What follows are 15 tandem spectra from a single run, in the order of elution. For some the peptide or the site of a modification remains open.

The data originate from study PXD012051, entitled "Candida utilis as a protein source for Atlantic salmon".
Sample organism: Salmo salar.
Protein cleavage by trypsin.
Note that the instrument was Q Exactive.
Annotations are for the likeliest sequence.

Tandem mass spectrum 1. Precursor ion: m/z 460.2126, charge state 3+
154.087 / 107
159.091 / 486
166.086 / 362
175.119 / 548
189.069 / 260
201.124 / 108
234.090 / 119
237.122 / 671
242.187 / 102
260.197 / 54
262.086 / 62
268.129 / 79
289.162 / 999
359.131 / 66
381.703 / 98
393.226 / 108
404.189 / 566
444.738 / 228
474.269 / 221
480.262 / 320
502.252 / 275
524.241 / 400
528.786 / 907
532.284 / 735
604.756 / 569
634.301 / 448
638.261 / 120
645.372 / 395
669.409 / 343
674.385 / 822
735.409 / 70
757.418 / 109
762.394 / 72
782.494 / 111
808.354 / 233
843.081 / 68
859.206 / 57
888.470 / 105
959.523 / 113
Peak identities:
| m/z | ion |
|---|---|
| 175.119 | y1 |
| 289.162 | y3 |
| 404.189 | y4 |
| 532.284 | y5 |
| 645.372 | y6 |
| 888.470 | y8 |
| 444.738 | y8(2+) |
| 502.252 | y9(2+) |
| 262.086 | b2 |
| 234.090 | a2 |
| 159.091 | Imm-W |
First choice: C(+57.02)TNN(+0.98)GWIKDGGR
Assignment confidence: 90%
Other candidates: n/a

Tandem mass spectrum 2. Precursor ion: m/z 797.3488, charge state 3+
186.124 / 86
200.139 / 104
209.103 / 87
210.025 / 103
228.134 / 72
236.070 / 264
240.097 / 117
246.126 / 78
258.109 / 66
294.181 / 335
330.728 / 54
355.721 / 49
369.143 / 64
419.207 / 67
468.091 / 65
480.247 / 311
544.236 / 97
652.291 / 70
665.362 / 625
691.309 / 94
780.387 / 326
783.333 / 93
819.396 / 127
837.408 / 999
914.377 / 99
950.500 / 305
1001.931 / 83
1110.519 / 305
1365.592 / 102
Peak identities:
| m/z | ion |
|---|---|
| 294.181 | y2 |
| 480.247 | y4 |
| 665.362 | y6 |
| 780.387 | y7 |
| 837.408 | y8 |
| 419.207 | y8(2+) |
| 950.500 | y9 |
| 1110.519 | y10 |
| 1001.931 | y18(2+) |
| 258.109 | b2 |
| 819.396 | y8-H2O |
| 240.097 | b2-H2O |
| 369.143 | b3-H2O |
| 652.291 | b6-NH3 |
| 783.333 | b7-NH3 |
| 914.377 | b8-NH3 |
| 186.124 | int KG |
First choice: QEEKGPMMSC(+57.02)TC(+57.02)LGN(+0.98)GKGEFK isolated at M+1
Assignment confidence: 90%
Other candidates: n/a

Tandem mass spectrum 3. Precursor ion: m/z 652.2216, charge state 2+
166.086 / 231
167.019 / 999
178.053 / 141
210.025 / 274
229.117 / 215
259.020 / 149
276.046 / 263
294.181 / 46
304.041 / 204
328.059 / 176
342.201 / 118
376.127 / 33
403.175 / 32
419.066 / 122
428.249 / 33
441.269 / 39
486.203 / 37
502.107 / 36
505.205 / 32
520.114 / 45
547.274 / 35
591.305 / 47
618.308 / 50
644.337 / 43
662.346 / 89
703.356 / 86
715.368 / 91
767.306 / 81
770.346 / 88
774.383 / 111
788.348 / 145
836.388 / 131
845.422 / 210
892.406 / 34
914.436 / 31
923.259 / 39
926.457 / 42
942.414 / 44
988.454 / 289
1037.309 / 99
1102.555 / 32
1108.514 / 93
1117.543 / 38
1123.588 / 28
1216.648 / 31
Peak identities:
| m/z | ion |
|---|---|
| 166.086 | y1 |
| 304.041 | b2 |
| 419.066 | b3 |
| 520.114 | b4 |
| 923.259 | b7 |
| 1037.309 | b8 |
| 767.306 | y6-NH3 |
| 502.107 | b4-H2O |
| 276.046 | a2 |
| 376.127 | int C(+57.02)NT |
| 403.175 | int KC(+57.02)N |
| 505.205 | int TDKC(+57.02) |
First choice: C(+39.99)C(+57.02)DTDKC(+57.02)NTF
Assignment confidence: 90%
Other candidates: n/a

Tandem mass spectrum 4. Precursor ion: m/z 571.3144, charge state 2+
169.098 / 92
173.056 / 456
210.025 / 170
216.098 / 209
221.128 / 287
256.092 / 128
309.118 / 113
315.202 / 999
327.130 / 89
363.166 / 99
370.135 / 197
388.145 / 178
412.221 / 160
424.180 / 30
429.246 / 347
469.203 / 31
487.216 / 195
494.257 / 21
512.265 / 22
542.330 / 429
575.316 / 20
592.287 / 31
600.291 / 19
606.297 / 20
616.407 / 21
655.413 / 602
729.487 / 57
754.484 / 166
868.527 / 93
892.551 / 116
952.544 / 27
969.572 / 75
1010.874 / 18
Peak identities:
| m/z | ion |
|---|---|
| 315.202 | y3 |
| 429.246 | y4 |
| 542.330 | y5 |
| 655.413 | y6 |
| 754.484 | y7 |
| 868.527 | y8 |
| 969.572 | y9 |
| 173.056 | b1 |
| 388.145 | b3 |
| 487.216 | b4 |
| 412.221 | y4-NH3 |
| 952.544 | y9-NH3 |
| 256.092 | b2-H2O |
| 370.135 | b3-H2O |
| 469.203 | b4-H2O |
| 169.098 | int PA |
| 216.098 | int TN |
First choice: (+43.01)-ETNVLLNPAK
Assignment confidence: 90%
Other candidates: n/a

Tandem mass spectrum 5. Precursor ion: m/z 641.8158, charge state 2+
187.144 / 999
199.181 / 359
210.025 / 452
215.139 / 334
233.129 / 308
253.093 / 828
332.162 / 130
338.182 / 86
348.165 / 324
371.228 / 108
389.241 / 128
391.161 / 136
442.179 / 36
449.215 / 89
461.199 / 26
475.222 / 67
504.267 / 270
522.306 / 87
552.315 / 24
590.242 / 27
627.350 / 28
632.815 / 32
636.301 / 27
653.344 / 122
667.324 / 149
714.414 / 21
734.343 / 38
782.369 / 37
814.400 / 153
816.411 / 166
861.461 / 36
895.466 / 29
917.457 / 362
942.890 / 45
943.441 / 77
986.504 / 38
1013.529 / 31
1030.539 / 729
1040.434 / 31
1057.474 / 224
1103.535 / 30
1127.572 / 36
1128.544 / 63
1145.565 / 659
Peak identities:
| m/z | ion |
|---|---|
| 522.306 | y4 |
| 653.344 | y5 |
| 816.411 | y6 |
| 917.457 | y7 |
| 1030.539 | y8 |
| 1145.565 | y9 |
| 253.093 | b2 |
| 1128.544 | y9-NH3 |
| 348.165 | b3-H2O |
| 449.215 | b4-H2O |
| 338.182 | a3 |
| 632.815 | precursor-H2O(2+) |
| 187.144 | int LT-CO |
| 215.139 | int LT |
| 442.179 | int YMF |
First choice: HDLTYMFLSR
Assignment confidence: 99%
Other candidates: n/a

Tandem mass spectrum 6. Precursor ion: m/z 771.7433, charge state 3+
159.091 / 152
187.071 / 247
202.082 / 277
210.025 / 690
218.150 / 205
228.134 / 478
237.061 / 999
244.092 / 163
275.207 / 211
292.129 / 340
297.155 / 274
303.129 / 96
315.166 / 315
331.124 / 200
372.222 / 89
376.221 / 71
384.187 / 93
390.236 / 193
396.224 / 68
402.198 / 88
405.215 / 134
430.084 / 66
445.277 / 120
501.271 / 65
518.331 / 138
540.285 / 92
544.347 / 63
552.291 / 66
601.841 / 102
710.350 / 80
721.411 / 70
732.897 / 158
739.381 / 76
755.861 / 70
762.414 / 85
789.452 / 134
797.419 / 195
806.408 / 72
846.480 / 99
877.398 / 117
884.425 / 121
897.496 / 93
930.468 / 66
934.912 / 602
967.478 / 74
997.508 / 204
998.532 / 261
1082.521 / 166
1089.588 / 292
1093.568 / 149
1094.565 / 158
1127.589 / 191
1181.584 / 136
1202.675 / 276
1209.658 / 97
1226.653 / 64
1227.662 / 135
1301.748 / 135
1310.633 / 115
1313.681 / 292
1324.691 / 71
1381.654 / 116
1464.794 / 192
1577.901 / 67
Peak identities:
| m/z | ion |
|---|---|
| 275.207 | y2 |
| 390.236 | y3 |
| 518.331 | y4 |
| 1089.588 | y9 |
| 1202.675 | y10 |
| 601.841 | y10(2+) |
| 1301.748 | y11 |
| 1464.794 | y12 |
| 732.897 | y12(2+) |
| 1577.901 | y13 |
| 789.452 | y13(2+) |
| 202.082 | b3 |
| 331.124 | b4 |
| 372.222 | y3-H2O |
| 303.129 | a4 |
| 244.092 | int GGE |
| 376.221 | int IYV |
| 405.215 | int YQL |
First choice: SGGEYQLIYVLNQDTIKDKK isolated at M+1
Assignment confidence: 99%
Other candidates: n/a

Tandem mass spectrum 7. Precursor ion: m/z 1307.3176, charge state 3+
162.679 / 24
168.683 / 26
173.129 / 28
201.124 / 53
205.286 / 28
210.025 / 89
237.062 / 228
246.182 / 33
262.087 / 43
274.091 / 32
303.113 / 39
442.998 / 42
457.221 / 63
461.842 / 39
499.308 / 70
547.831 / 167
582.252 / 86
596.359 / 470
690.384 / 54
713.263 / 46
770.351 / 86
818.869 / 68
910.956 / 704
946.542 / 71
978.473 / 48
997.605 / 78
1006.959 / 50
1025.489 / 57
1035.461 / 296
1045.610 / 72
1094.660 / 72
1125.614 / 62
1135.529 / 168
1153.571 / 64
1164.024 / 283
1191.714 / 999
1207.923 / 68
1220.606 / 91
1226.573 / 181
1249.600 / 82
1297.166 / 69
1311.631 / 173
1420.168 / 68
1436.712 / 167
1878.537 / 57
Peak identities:
| m/z | ion |
|---|---|
| 246.182 | y2 |
| 997.605 | y9 |
| 499.308 | y9(2+) |
| 1094.660 | y10 |
| 547.831 | y10(2+) |
| 1191.714 | y11 |
| 596.359 | y11(2+) |
| 201.124 | b2 |
| 173.129 | a2 |
| 457.221 | int PAC(+57.02)K |
First choice: TVTC(+57.02)NDGEWQTPLPAC(+57.02)KPQGVIC(+57.02)DPPPKVENAIVK isolated at M+1
Assignment confidence: 55%
Other candidates: anything else [45%]

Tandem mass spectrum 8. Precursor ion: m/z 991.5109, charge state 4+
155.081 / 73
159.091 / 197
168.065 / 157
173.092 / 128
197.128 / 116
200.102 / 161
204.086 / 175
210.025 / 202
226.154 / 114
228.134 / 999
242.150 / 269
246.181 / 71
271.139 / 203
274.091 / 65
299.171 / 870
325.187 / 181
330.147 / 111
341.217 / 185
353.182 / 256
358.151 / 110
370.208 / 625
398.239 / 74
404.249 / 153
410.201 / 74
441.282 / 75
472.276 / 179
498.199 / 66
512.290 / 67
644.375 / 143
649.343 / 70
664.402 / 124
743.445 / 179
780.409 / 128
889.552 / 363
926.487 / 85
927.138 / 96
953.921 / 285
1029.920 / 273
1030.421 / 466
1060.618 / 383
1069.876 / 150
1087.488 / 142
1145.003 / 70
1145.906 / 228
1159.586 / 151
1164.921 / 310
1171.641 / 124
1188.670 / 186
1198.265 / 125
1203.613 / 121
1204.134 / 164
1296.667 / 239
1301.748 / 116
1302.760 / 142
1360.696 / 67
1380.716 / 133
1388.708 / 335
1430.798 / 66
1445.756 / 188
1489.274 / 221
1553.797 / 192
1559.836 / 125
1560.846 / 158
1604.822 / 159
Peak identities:
| m/z | ion |
|---|---|
| 246.181 | y2 |
| 404.249 | y4 |
| 664.402 | y6 |
| 889.552 | y8 |
| 1060.618 | y10 |
| 1188.670 | y11 |
| 1301.748 | y12 |
| 1430.798 | y13 |
| 1559.836 | y14 |
| 1360.696 | y25(2+) |
| 1445.756 | y27(2+) |
| 1489.274 | y28(2+) |
| 1553.797 | y29(2+) |
| 1069.876 | y30(3+) |
| 1145.906 | y32(3+) |
| 1164.921 | y33(3+) |
| 228.134 | b2 |
| 299.171 | b3 |
| 370.208 | b4 |
| 1171.641 | y11-NH3 |
| 353.182 | b4-NH3 |
| 155.081 | int GP |
| 200.102 | int QA |
| 226.154 | int PK |
| 242.150 | int LQ |
| 271.139 | int QAA |
| 325.187 | int AVGP |
| 330.147 | int PMT |
| 644.375 | int PKFLSA |
| 1302.760 | y12 isotope |
| 1560.846 | y14 isotope |
First choice: VQAAVGPMTESLGEGQGQAAKDYIEELQGNPKFLSAVK isolated at M+2
Assignment confidence: 95%
Other candidates: n/a

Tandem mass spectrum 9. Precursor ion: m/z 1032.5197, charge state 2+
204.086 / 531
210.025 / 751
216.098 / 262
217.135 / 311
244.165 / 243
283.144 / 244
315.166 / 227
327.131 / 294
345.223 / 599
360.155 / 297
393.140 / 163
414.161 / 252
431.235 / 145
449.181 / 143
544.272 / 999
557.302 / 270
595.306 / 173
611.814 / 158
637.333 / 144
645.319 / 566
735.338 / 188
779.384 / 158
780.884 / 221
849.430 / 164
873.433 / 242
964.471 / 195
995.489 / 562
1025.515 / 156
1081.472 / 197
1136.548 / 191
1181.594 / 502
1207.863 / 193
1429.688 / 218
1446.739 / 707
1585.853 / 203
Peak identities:
| m/z | ion |
|---|---|
| 345.223 | y3 |
| 557.302 | y5 |
| 995.489 | y8 |
| 1181.594 | y10 |
| 315.166 | b3 |
First choice: VNTYFGTVSVFYQPDGIR isolated at M+1
Assignment confidence: 80%
Other candidates: anything else [20%]

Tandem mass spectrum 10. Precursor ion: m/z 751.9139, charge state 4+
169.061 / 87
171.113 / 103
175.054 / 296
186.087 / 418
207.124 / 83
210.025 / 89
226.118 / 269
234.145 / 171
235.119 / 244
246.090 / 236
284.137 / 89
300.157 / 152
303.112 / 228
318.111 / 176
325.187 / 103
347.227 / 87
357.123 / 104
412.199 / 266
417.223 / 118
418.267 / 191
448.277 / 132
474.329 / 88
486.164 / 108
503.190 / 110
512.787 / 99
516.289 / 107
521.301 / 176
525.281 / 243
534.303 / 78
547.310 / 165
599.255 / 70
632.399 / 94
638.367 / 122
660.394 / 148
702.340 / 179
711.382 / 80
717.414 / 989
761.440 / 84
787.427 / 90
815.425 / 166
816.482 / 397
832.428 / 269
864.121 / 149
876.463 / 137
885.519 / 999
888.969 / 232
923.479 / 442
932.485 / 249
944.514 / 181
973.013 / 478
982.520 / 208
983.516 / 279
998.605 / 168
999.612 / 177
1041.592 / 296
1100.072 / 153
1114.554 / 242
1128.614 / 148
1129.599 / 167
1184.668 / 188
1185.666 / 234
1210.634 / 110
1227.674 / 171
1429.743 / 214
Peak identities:
| m/z | ion |
|---|---|
| 234.145 | y2 |
| 418.267 | y4 |
| 547.310 | y5 |
| 660.394 | y6 |
| 717.414 | y7 |
| 816.482 | y8 |
| 1041.592 | y10 |
| 521.301 | y10(2+) |
| 702.340 | b6 |
| 815.425 | b7 |
| 983.516 | b9 |
| 1114.554 | b10 |
| 1429.743 | b13 |
| 832.428 | b15(2+) |
| 888.969 | b16(2+) |
| 932.485 | b17(2+) |
| 512.787 | y10-NH3(2+) |
| 923.479 | b17-H2O(2+) |
| 973.013 | b18-H2O(2+) |
| 787.427 | a7 |
| 171.113 | int GL |
| 207.124 | int PH-CO |
| 226.118 | int PQ |
| 235.119 | int PH |
| 300.157 | int TTP |
| 325.187 | int VPQ |
| 534.303 | int PHLSV |
First choice: SSEELRIPAMLTTPHLSVPQVGLELASK isolated at M+1
Assignment confidence: 99%
Other candidates: n/a

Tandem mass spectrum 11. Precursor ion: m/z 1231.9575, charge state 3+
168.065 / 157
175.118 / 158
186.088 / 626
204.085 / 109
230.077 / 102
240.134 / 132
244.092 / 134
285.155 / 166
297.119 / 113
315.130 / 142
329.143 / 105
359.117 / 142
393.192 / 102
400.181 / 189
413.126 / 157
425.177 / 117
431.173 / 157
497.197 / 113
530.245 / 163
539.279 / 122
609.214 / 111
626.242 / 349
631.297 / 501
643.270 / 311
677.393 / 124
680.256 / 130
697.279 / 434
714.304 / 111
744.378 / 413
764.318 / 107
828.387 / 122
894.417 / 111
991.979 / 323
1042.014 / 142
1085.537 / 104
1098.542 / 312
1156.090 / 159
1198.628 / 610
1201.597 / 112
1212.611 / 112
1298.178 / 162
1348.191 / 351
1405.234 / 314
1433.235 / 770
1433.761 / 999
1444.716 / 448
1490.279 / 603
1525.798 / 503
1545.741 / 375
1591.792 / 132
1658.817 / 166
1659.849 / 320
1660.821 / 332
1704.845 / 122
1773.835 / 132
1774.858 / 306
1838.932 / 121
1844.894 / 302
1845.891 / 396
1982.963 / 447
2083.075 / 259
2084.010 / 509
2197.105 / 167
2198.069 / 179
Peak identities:
| m/z | ion |
|---|---|
| 175.118 | y1 |
| 393.192 | y3 |
| 530.245 | y4 |
| 631.297 | y5 |
| 744.378 | y6 |
| 1085.537 | y9 |
| 1198.628 | y10 |
| 1444.716 | y12 |
| 1545.741 | y13 |
| 1658.817 | y14 |
| 1773.835 | y15 |
| 1844.894 | y16 |
| 1042.014 | y18(2+) |
| 1348.191 | y24(2+) |
| 1433.235 | y26(2+) |
| 186.088 | b2 |
| 285.155 | b3 |
| 400.181 | b4 |
| 643.270 | b6 |
| 714.304 | b7 |
| 1098.542 | b11 |
| 497.197 | b5-NH3 |
| 626.242 | b6-NH3 |
| 697.279 | b7-NH3 |
| 230.077 | int DN |
| 244.092 | int NE |
| 297.119 | int NEA-H2O |
| 315.130 | int NEA |
| 329.143 | int NVD |
| 359.117 | int DNE |
| 425.177 | int THAD |
| 1845.891 | y16 isotope |
First choice: ANVDNEALGLTGN(+0.98)IILTHADLTMDIQNVITHSMR isolated at M+2
Assignment confidence: 90%
Other candidates: n/a

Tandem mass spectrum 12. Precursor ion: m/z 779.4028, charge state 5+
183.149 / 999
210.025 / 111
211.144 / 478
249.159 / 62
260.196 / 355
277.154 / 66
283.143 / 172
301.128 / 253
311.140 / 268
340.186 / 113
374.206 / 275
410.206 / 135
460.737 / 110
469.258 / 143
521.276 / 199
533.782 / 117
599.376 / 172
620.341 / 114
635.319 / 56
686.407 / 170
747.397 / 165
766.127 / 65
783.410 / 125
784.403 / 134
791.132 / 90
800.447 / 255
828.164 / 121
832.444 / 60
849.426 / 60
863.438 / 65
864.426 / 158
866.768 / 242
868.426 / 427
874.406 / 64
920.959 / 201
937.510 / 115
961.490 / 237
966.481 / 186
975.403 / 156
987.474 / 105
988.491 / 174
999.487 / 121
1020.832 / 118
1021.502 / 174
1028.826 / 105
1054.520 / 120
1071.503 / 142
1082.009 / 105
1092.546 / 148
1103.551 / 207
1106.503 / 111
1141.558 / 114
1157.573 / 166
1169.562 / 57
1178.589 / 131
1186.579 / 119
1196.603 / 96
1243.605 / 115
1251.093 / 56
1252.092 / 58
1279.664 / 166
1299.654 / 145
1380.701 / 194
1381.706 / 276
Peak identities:
| m/z | ion |
|---|---|
| 260.196 | y2 |
| 599.376 | y5 |
| 686.407 | y6 |
| 800.447 | y7 |
| 937.510 | y8 |
| 469.258 | y8(2+) |
| 533.782 | y9(2+) |
| 966.481 | y24(3+) |
| 1020.832 | y25(3+) |
| 340.186 | int PLE |
| 374.206 | int PIY |
| 410.206 | int YFV |
| 521.276 | int PIYF |
| 620.341 | int PIYFV |
| 783.410 | int PIYFVY |
First choice: VLPIYFVYHYLETTSRWNIMGLEEHNSPLELK isolated at M+1
Assignment confidence: 60%
Other candidates: VLPIYFVYHYLETTSRWN(+0.98)IMGLEEHNSPLELK [25%]

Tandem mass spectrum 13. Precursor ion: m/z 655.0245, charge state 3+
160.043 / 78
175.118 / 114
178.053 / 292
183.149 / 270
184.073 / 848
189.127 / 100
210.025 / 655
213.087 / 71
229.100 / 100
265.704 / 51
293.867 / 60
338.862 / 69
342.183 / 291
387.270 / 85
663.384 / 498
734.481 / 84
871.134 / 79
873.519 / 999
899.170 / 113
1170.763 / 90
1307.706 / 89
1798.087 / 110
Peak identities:
| m/z | ion |
|---|---|
| 175.118 | y1 |
| 387.270 | y3 |
| 663.384 | y5 |
| 873.519 | y7 |
| 229.100 | b2 |
| 342.183 | b3 |
First choice: PMLIEYETLPIFELVR
Assignment confidence: 90%
Other candidates: n/a

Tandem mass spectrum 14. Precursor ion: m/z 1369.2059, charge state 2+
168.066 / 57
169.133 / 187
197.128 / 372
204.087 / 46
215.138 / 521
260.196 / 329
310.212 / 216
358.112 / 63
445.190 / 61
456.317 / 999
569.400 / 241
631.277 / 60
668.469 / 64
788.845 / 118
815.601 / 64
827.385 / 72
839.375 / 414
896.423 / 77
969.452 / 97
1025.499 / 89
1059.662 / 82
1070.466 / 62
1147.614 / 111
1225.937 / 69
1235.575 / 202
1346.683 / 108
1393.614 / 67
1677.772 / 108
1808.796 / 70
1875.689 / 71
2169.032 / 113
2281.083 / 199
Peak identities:
| m/z | ion |
|---|---|
| 260.196 | y2 |
| 456.317 | y4 |
| 569.400 | y5 |
| 668.469 | y6 |
| 1059.662 | y9 |
| 1147.614 | y20(2+) |
| 827.385 | b7 |
| 839.375 | b15(2+) |
| 969.452 | b17(2+) |
| 2281.083 | b20 |
| 169.133 | int PV-CO |
| 197.128 | int PV |
| 310.212 | int VLP |
First choice: TPEDIRDGFTEMLGDLFMVLPVIK isolated at M+1
Assignment confidence: 90%
Other candidates: n/a

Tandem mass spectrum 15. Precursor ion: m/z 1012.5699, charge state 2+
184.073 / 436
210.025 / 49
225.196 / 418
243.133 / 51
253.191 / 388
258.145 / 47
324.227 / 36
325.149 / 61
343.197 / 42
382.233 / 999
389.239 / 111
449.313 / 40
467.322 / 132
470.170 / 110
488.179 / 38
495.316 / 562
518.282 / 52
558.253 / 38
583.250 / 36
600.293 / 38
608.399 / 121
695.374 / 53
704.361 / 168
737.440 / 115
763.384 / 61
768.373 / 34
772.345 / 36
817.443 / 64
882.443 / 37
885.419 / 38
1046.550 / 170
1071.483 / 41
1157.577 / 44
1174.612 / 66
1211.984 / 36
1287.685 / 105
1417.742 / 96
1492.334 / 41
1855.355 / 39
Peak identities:
| m/z | ion |
|---|---|
| 389.239 | y3 |
| 518.282 | y4 |
| 704.361 | y5 |
| 817.443 | y6 |
| 1046.550 | y8 |
| 1174.612 | y9 |
| 1287.685 | y10 |
| 253.191 | b2 |
| 382.233 | b3 |
| 495.316 | b4 |
| 608.399 | b5 |
| 737.440 | b6 |
| 258.145 | y2-H2O |
| 1157.577 | y9-NH3 |
| 225.196 | a2 |
| 467.322 | a4 |
| 243.133 | int LE |
| 343.197 | int LQT |
| 558.253 | int WELE |
First choice: (+26.02)-ILEIIELQTQIWELEK
Assignment confidence: 90%
Other candidates: n/a